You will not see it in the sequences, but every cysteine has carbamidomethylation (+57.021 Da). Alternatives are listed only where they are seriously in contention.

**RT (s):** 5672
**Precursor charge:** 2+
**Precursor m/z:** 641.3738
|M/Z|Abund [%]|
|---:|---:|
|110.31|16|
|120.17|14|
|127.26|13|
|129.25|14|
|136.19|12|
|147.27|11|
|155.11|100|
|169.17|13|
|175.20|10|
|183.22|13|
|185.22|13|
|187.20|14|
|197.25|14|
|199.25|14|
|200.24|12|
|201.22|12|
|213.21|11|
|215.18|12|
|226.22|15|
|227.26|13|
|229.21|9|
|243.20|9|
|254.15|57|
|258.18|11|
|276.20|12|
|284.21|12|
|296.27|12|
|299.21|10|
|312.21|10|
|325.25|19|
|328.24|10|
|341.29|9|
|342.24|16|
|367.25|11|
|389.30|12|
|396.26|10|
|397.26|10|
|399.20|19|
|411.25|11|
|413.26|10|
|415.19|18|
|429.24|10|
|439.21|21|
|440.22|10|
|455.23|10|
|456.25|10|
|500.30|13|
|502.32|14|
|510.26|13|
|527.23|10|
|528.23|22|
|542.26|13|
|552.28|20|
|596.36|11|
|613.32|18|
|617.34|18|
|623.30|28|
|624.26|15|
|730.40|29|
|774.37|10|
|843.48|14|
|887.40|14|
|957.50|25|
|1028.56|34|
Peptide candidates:
1. [+26.0157]-AGVANLLDLIEK 90%
Mods: an acetaldehyde adduct on the N-terminus
Monoisotopic mass: 1280.7340 Da
Precursor error: -0.7 ppm
Matched intensity: 40%
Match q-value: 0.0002
Neutral mass: 1280.733 Da
Marked peaks: 155.11 -> b2, 254.15 -> b3, 1028.56 -> y9, 730.40 -> y6, 957.50 -> y8, 439.21 -> b5, 552.28 -> b6, 325.25 -> b4, 617.34 -> y5, 226.22 -> a3, 843.48 -> y7, 502.32 -> y4, 276.20 -> y2, 389.30 -> y3, 258.18 -> y2-H2O, 411.25 -> a5

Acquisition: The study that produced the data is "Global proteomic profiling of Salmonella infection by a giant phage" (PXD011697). Sampled organism(s): Salmonella phage SPN3US. Proteolysis: trypsin. The experiment used Orbitrap Fusion Lumos as its mass spectrometer. MS2 resolution: low (0.5 m/z tolerance).